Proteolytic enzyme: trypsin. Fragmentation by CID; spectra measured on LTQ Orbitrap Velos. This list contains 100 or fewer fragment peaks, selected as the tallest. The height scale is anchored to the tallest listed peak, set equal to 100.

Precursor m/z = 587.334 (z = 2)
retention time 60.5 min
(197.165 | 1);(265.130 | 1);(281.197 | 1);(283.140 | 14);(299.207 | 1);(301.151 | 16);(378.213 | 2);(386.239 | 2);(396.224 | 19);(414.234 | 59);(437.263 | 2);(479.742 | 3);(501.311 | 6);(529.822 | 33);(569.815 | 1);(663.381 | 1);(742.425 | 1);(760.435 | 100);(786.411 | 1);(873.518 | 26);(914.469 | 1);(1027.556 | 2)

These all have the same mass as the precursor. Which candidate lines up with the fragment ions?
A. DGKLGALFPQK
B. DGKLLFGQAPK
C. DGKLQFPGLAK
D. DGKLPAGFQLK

Option D: DGKLPAGFQLK.

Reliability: confident
Identified fragments: 760.435 is y7; 414.234 is b4; 529.822 is y10^2; 873.518 is y8; 396.224 is b4-H2O; 301.151 is b3; 283.140 is b3-H2O; 501.311 is y9^2; 1027.556 is b10; 386.239 is a4; 437.263 is y8^2; 663.381 is y6; 914.469 is b9; 299.207 is int GKL; 786.411 is b8